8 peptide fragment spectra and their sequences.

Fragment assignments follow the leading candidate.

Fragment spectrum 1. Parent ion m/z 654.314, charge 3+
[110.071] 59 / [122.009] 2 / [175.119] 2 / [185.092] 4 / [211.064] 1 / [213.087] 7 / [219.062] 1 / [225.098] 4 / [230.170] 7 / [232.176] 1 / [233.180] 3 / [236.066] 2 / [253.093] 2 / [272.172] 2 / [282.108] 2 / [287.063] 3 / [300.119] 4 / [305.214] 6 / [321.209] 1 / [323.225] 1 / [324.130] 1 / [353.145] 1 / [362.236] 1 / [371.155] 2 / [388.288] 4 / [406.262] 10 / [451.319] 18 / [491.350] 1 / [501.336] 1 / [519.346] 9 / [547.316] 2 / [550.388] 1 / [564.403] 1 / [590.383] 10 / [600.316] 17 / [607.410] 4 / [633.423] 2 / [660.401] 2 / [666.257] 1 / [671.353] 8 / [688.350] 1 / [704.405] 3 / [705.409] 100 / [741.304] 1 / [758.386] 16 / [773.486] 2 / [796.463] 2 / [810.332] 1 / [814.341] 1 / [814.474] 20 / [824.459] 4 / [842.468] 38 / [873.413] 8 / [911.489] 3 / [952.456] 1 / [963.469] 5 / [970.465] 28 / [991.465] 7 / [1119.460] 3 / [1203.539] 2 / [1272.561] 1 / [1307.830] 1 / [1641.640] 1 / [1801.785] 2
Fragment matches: 705.409: b_4; 110.071: imm. H; 842.468: b_5; 970.465: y_6; 814.474: a_5; 451.319: y_1; 600.316: y_2; 758.386: y_4; 590.383: b_3; 406.262: b_1; 519.346: b_2; 873.413: y_5; 671.353: y_3; 991.465: b_6; 213.087: internal PD; 305.214: tag ion; 963.469: a_6; 300.119: internal PDS; 824.459: b_5-H2O; 225.098: internal DH-CO; 185.092: internal PD-CO; 287.063: internal HC[+45.9877]; 1119.460: y_7; 253.093: internal DH; 282.108: internal PDS-H2O; 371.155: internal PDSA; 1203.539: b_8; 952.456: y_6-H2O; 324.130: internal ADH; 491.350: a_2; 1272.561: b_9-H2O; 501.336: b_2-H2O
Interpretation: [+304.2071]-TIADHC[+45.9877]PDSAC[+45.9877]K[+304.2071] [high, 90%]

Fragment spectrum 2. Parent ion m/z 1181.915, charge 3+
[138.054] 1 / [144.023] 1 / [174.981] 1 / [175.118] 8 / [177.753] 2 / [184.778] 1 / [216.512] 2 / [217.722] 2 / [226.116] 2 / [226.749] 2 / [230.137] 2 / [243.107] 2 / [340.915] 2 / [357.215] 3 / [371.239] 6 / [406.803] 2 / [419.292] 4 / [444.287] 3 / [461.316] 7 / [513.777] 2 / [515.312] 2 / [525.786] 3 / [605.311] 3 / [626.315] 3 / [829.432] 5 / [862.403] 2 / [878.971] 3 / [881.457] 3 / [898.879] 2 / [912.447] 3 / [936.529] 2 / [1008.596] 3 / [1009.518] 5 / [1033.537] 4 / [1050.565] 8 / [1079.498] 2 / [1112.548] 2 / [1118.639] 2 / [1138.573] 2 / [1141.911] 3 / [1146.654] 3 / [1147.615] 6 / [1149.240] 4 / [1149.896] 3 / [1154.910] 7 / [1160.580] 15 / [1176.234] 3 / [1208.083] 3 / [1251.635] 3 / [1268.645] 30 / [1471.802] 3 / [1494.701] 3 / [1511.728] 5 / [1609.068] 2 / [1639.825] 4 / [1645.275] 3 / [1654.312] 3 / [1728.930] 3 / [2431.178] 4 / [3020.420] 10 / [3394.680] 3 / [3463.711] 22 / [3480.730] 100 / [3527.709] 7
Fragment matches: 1268.645: y_12; 1160.580: parent-CH4SO+++; 175.118: y_1; 1050.565: b_6; 461.316: b_1; 371.239: y_3; 1147.615: b_7; 829.432: b_12++; 1511.728: y_15; 1009.518: y_10-NH3; 1033.537: b_6-NH3; 1639.825: b_12-H2O; 881.457: y_8-NH3; 626.315: y_12-NH3++; 1176.234: parent-NH3+++; 1251.635: y_12-NH3; 525.786: b_6++; 1494.701: y_15-NH3; 1471.802: b_10; 878.971: b_13++; 936.529: b_5; 513.777: y_10++
Interpretation: [TMTpro]-RPQYSNPPVQGEVM[Oxidation]EGADNQGAGEQGRPVR [high, 90%]

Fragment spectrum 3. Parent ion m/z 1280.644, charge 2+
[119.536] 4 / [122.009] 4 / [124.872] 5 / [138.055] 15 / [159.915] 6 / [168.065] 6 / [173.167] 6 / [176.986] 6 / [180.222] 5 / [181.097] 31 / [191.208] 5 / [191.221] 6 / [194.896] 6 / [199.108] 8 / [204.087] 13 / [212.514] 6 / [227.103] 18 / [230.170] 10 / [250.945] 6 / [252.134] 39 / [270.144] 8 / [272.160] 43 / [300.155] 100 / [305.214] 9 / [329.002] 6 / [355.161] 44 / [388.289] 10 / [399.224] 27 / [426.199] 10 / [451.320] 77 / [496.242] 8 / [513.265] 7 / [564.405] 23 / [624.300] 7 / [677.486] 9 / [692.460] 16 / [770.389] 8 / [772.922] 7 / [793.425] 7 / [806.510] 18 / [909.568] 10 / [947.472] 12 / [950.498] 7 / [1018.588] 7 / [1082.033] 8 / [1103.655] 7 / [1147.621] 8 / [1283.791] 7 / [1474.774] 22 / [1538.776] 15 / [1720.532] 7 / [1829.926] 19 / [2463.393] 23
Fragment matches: 300.155: b_3; 451.320: y_1; 355.161: internal PEQ; 272.160: a_3; 252.134: internal PTA-H2O; 399.224: b_4; 564.405: y_2; 1474.774: y_10-CH4SO; 806.510: y_4; 692.460: y_3; 1538.776: y_10; 426.199: internal APEQ; 305.214: tag ion; 1147.621: y_7-CH4SO; 270.144: internal PTA; 496.242: internal PTAPE; 624.300: internal PTAPEQ; 1018.588: y_6-CH4SO
Interpretation: [Acetyl]-SGLVPTAPEQPTEEM[Oxidation]ENQIK[TMTpro] [high, 90%]

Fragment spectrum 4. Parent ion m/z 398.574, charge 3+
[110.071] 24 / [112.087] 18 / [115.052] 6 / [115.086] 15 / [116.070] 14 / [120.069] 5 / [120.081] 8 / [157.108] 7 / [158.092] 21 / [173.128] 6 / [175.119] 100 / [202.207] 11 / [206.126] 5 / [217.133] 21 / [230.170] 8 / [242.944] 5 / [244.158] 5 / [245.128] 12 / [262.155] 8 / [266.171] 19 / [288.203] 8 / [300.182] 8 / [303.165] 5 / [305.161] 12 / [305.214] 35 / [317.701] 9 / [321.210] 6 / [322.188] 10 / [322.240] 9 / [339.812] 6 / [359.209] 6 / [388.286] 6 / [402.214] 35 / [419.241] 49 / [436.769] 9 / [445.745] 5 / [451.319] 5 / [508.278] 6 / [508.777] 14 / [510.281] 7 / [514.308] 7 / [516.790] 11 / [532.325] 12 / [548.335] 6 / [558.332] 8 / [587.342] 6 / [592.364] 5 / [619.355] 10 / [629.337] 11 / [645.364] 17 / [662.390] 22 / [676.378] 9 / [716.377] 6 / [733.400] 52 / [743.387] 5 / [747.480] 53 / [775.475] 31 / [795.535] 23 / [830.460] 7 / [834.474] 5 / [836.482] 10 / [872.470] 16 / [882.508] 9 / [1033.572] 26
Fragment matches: 175.119: y_1; 747.480: a_5; 733.400: y_7; 419.241: y_3; 305.214: tag ion; 402.214: y_3-NH3; 775.475: b_5; 662.390: b_4; 217.133: internal PF-CO; 158.092: y_1-NH3; 112.087: imm. R-NH3; 645.364: b_4-NH3; 305.161: y_2-NH3; 532.325: y_4; 245.128: internal PF; 619.355: y_5; 322.188: y_2; 676.378: y_6; 436.769: b_6++; 558.332: b_3-NH3; 120.081: imm. F; 157.108: y_1-H2O; 716.377: y_7-NH3; 115.052: internal GG
Interpretation: [TMTpro]-RGGSLPFR [very high, 99%]

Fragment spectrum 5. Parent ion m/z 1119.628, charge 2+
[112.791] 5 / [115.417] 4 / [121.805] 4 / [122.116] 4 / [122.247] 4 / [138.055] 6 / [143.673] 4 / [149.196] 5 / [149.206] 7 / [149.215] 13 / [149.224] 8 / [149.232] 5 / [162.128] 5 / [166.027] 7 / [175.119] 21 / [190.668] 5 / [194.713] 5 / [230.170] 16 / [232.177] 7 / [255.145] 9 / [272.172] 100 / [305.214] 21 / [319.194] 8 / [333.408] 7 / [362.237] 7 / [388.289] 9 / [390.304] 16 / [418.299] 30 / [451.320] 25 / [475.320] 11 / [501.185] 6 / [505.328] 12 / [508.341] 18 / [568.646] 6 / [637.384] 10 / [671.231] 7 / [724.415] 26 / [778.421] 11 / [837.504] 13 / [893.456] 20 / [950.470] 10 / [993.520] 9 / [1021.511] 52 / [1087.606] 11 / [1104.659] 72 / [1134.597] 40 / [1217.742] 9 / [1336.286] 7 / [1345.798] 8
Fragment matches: 1104.659: y_8; 1021.511: b_8; 1134.597: b_9; 418.299: b_1; 724.415: y_4; 451.320: y_1; 305.214: tag ion; 893.456: b_6; 508.341: y_2; 390.304: a_1; 837.504: y_5; 505.328: b_2; 778.421: b_5; 950.470: b_7; 637.384: y_3; 1217.742: y_9; 993.520: a_8; 1345.798: y_11
Interpretation: [TMTpro]-LSTGDDGALPGLISEGK[TMTpro] [very high, 99%]

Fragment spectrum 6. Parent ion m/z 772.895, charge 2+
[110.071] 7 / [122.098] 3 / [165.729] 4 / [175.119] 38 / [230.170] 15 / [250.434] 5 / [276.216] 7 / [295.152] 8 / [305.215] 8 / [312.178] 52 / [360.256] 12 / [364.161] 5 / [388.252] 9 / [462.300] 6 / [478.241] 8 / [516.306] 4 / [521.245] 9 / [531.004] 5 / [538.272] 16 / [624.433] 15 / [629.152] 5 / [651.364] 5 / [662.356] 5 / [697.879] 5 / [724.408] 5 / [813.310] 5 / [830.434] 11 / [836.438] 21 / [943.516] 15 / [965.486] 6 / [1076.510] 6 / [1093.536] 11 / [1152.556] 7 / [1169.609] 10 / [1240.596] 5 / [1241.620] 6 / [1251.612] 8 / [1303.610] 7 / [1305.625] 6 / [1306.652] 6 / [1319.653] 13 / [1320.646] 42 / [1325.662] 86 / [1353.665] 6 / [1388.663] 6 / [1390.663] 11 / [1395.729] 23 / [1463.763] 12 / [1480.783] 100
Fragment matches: 312.178: y_2; 175.119: y_1; 836.438: y_7; 538.272: y_4; 943.516: b_6-CH4SO; 830.434: b_5-CH4SO; 1093.536: y_9; 1169.609: b_8-CH4SO; 521.245: y_4-NH3; 305.215: tag ion; 295.152: y_2-NH3; 110.071: imm. H; 1076.510: y_9-NH3; 965.486: y_8; 364.161: internal PEH; 516.306: b_2-CH4SO
Interpretation: [TMTpro]-M[Oxidation]QEGQLPEHR [very high, 99%]

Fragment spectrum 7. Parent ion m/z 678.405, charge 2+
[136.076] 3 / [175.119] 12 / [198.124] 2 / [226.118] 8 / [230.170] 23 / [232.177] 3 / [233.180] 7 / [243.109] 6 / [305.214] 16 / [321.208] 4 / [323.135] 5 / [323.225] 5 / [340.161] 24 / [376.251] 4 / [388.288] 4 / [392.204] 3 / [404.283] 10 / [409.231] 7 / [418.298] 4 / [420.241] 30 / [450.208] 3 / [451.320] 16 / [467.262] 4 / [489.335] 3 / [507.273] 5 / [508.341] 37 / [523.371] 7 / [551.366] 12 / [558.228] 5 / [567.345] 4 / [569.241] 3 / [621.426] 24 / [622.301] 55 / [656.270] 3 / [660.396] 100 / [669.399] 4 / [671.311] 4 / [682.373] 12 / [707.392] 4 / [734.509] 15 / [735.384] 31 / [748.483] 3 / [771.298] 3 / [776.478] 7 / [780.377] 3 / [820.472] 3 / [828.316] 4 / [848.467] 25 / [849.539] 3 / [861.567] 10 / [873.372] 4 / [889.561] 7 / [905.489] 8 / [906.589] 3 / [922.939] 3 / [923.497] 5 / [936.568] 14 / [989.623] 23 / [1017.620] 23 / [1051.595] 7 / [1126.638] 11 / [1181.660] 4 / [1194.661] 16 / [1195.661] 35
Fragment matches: 622.301: b_3; 508.341: y_2; 735.384: b_4; 420.241: b_1; 848.467: b_5; 621.426: y_3; 305.214: tag ion; 451.320: y_1; 734.509: y_4; 936.568: y_6; 905.489: b_6; 507.273: b_2; 669.399: parent-H2O++; 707.392: a_4; 820.472: a_5; 849.539: y_5
Interpretation: [TMTpro]-DSDILGK[TMTpro] [very high, 99%]

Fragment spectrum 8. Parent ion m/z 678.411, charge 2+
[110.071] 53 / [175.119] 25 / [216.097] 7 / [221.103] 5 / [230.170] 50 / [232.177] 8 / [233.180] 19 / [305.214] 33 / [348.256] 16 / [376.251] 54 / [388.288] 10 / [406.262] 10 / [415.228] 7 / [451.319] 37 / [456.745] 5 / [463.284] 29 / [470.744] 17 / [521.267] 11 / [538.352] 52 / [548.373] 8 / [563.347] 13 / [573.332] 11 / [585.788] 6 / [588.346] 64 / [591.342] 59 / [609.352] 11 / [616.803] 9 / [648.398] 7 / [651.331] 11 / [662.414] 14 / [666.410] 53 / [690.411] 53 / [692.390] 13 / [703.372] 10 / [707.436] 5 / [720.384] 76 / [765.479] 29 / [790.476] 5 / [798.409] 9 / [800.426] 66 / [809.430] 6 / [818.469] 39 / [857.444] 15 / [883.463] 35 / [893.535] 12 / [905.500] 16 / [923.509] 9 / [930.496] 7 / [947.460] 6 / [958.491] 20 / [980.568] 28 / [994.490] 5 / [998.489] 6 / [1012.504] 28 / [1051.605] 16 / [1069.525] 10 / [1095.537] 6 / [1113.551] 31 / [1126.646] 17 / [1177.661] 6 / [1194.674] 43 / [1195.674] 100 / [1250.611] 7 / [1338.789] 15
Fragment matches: 591.342: b_3; 376.251: b_1; 666.410: y_3; 690.411: b_4; 538.352: y_2; 818.469: b_5; 451.319: y_1; 305.214: tag ion; 463.284: b_2; 765.479: y_4; 980.568: y_6; 348.256: a_1; 905.500: b_6; 662.414: a_4; 563.347: a_3; 893.535: y_5; 573.332: b_3-H2O; 648.398: y_3-H2O; 790.476: a_5
Interpretation: [TMTpro]-ASQVQSK[TMTpro] [very high, 99%]

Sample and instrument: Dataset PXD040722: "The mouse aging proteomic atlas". The sample was obtained from Mus musculus. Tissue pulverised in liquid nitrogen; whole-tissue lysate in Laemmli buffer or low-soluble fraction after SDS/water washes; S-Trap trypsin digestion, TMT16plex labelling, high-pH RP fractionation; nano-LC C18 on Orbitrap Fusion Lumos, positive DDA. Peptides were produced with trypsin as the protease. Instrument for these spectra: Orbitrap Fusion Lumos.